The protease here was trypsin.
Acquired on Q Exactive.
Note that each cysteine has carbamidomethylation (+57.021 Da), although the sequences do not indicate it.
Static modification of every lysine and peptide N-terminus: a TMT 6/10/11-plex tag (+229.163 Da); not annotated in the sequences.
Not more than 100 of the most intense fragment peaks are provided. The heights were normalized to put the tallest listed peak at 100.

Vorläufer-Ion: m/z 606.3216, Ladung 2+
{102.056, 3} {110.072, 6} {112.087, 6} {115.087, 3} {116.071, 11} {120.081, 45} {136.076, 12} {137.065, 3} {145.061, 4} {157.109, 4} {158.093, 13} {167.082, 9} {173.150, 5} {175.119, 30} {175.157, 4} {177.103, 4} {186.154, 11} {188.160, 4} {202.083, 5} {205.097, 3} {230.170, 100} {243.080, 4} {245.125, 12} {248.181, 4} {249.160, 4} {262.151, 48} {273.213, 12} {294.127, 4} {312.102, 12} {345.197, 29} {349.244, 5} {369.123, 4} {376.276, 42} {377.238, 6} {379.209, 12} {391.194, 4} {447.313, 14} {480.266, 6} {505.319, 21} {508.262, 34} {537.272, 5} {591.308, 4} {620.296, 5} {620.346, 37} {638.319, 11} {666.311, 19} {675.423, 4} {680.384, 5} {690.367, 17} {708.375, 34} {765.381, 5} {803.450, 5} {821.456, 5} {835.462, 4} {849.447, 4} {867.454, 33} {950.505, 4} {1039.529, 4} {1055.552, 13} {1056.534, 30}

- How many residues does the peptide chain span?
  It has 8 residues.

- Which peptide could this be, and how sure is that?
  DYISIESR - 99%

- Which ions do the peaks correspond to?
  102.056 immonium E
112.087 immonium R-NH3
136.076 immonium Y
157.109 y1-H2O
158.093 y1-NH3
175.119 y1
230.170 whole tag
245.125 y2-NH3
262.151 y2
345.197 b1
391.194 y3
480.266 a2
508.262 b2
591.308 y5
680.384 a4
690.367 b4-H2O
708.375 b4
803.450 b5-H2O
821.456 b5
849.447 y7-H2O
867.454 y7
950.505 b6

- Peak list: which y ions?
  y1, y2, y3, y5 and y7.

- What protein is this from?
  Metalloendopeptidase (c6ast4, Q4QRC8), residues 128 to 135; the same sequence is also encoded elsewhere (other genes: 1).